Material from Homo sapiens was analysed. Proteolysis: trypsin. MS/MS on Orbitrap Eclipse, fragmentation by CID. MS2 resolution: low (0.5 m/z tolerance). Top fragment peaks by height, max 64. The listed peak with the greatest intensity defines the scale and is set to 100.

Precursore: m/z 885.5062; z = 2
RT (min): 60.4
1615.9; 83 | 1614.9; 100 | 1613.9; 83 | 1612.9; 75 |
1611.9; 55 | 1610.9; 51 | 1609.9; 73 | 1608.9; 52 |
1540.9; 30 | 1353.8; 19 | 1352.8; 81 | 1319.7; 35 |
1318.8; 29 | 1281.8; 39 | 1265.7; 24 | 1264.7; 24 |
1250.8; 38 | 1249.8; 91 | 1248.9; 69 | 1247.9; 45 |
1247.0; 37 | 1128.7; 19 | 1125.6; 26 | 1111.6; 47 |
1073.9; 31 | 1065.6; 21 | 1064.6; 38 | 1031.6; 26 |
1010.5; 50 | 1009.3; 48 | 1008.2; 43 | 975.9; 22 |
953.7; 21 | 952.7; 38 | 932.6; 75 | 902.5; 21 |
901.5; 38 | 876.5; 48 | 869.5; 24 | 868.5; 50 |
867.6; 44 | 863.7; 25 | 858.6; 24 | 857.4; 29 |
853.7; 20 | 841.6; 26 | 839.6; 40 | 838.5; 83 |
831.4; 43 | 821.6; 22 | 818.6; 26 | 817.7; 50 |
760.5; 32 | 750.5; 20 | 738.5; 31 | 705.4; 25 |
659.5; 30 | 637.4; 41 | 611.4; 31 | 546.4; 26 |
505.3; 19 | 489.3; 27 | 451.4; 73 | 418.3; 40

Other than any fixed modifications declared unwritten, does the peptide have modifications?
Yes. Present: a TMTpro tag on the N-terminus, carbamidomethylation on C10 and a TMTpro tag on K11.

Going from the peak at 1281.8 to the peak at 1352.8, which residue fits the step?
The gap comes to 71.0. The residue that fits is alanine (A), residue mass 71.0.

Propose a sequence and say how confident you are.
(tmtpro)-IAGLTGDNLC(cam)K(tmtpro)
How sure: 99%

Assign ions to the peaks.
418.3 (b1) | 451.4 (y1) | 489.3 (b2) | 546.4 (b3) | 611.4 (y2) | 659.5 (b4) | 760.5 (b5) | 838.5 (y4) | 839.6 (y4 13C) | 876.5 (precursor-H2O++) | 932.6 (b7) | 1010.5 (y6) | 1111.6 (y7) | 1264.7 (y9-NH3) | 1265.7 (y9-NH3 13C) | 1281.8 (y9) | 1319.7 (b10) | 1352.8 (y10) | 1353.8 (y10 13C)

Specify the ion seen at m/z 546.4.
That's b3 at m/z 546.4, in other words the first 3 residues (IAG), charge 1+.